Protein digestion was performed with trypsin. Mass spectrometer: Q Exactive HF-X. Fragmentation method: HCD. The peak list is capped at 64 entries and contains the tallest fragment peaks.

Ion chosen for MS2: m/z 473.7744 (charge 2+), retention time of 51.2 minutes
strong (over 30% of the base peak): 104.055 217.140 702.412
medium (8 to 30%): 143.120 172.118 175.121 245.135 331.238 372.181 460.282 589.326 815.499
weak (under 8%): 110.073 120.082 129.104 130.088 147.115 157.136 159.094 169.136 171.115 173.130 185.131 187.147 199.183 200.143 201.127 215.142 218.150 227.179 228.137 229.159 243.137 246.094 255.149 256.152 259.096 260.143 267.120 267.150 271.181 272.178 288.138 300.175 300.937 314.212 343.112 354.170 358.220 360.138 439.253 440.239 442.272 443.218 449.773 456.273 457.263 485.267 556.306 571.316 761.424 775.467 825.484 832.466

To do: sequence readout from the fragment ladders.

The 2+ precursor at m/z 473.7744 corresponds to a neutral mass of 945.534 Da.

Start at 19.018 (water plus a proton) and follow the y series from the C-terminus:
y1 147.115: +128.097 = K
y2 218.150: +71.035 = A
y3 331.238: +113.088 = L/I
y4 460.282: +129.044 = E
y5 589.326: +129.044 = E
y6 702.412: +113.086 = L/I
y7 815.499: +113.087 = L/I
Spacing between the final y ion and MH+: 131.04 = M

Starting from a proton (1.007), the b series reads from the N-terminus:
b2 245.135: +244.128 = a gap that may be F + P, or L/I + M (this step gives no order)
b3 358.220: +113.085 = L/I

The assignment is MLLEELAK, and calculation gives its mass as 945.521 Da. Telling L from I takes more than these masses.

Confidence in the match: 99%
Matched peaks: 104.055 immonium M, 129.104 y1-H2O+, 130.088 y1-NH3+, 147.115 y1+, 157.136 int(LA-CO), 185.131 int(LA), 199.183 int(LL-CO), 200.143 y2-H2O+, 201.127 y2-NH3+, 215.142 int(LE-CO), 217.140 a2+, 218.150 y2+, 227.179 int(LL), 243.137 int(LE), 245.135 b2+, 259.096 int(EE), 314.212 y3-NH3+, 331.238 y3+, 354.170 int(LEE-H2O), 358.220 b3+, 372.181 int(LEE), 442.272 y4-H2O+, 443.218 int(EELA), 460.282 y4+, 485.267 int(LLEE), 571.316 y5-H2O+, 589.326 y5+, 702.412 y6+, 815.499 y7+